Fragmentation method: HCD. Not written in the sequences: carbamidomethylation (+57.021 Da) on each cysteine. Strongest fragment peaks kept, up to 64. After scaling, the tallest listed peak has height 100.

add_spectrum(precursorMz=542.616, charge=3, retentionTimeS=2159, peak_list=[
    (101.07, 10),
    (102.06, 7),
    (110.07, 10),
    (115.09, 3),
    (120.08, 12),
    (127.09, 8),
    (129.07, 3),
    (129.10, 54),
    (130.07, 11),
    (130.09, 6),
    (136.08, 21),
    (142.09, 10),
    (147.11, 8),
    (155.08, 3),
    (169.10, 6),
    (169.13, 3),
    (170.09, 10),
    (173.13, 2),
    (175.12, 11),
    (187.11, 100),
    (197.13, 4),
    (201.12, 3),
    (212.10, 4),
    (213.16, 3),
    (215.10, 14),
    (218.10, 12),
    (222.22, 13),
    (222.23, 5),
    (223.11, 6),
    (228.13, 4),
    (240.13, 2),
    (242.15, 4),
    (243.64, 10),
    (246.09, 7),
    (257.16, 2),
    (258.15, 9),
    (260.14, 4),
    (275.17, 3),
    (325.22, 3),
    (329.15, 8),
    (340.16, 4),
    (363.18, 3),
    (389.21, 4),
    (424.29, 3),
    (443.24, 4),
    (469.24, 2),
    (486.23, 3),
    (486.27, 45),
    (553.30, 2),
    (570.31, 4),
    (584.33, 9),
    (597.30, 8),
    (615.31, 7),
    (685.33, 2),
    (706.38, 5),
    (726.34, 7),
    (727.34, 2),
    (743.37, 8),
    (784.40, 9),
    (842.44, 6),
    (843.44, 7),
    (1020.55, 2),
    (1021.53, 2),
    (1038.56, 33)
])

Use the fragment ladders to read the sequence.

The precursor's neutral mass is 1624.826 Da, given m/z 542.616 and charge 3+.

y series | from C-terminus | start H2O + H+ (19.018):
y1 147.11: +128.09 = K
y2 275.17: +128.06 = Q
y3 389.21: +114.04 = N
y4 486.27: +97.06 = P
y5 615.31: +129.04 = E
y6 743.37: +128.06 = Q
y7 842.44: +99.07 = V
y9 1038.56: +196.12 = a gap that fits P + V (order open)
Step from the final y ion to the whole peptide (MH+): 587.27 = residues not identified by this step

b ladder, read from the N-terminal end, beginning with a proton (1.007):
b2 215.10: +214.09 = a gap that fits D + V (order open)
b3 329.15: +114.05 = N
b 685.33: +356.18 = residues not identified by this step
b 784.40: +99.07 = V

Across the two ladders, b 329.15 to the complement of y 1038.56: 259.13 = a gap that fits K + M (order open)
Across the two ladders, b 685.33 to the complement of y 1038.56: 97.05 = P

Combined: <214.09>N<259.13>PVVQEPNQK. These steps give only the mass of each gap.

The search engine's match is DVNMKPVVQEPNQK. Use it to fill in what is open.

- DV: calculated 214.095, observed 214.09
- MK: calculated 259.135, observed 259.13
The peptide's calculated mass is 1624.824 Da.

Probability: 99%
Explained peaks: 101.07: imm Q; 102.06: imm E; 129.10: y1-H2O; 130.09: y1-NH3; 147.11: y1; 169.13: internal PV-CO; 187.11: a2; 197.13: internal PV; 212.10: internal PN; 215.10: b2; 218.10: internal NM-CO; 228.13: internal VQ; 243.64: y4 2+; 246.09: internal NM; 257.16: y2-H2O; 258.15: y2-NH3; 260.14: internal MK; 275.17: y2; 325.22: internal KPV; 329.15: b3; 340.16: internal PNQ; 363.18: y6-H2O 2+; 389.21: y3; 424.29: internal KPVV; 469.24: y4-NH3; 486.27: y4; 553.30: internal PVVQE; 597.30: y5-H2O; 615.31: y5; 685.33: b6; 706.38: y12 2+; 726.34: y6-NH3; 743.37: y6; 784.40: b7; 842.44: y7; 1020.55: y9-H2O; 1021.53: y9-NH3; 1038.56: y9